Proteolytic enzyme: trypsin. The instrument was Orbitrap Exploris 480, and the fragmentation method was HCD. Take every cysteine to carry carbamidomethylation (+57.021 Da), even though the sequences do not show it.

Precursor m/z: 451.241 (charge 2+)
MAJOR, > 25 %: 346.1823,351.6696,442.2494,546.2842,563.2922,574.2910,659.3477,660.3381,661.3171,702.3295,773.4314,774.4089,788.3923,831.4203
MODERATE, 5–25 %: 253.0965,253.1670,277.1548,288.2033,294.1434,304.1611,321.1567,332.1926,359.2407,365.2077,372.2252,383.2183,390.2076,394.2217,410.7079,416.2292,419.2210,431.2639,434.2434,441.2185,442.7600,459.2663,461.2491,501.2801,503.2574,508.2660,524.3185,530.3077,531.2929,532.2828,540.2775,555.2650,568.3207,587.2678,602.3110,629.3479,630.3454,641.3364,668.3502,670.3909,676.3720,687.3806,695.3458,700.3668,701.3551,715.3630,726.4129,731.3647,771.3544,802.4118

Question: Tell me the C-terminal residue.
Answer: R = arginine.

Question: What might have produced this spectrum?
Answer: IEEALGNR
Probability correct: 0.99

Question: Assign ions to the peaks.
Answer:
mz,ion
346.1823,y3
459.2663,y4
530.3077,y5
659.3477,y6
788.3923,y7
442.2494,y4-17
641.3364,y6-18
771.3544,y7-17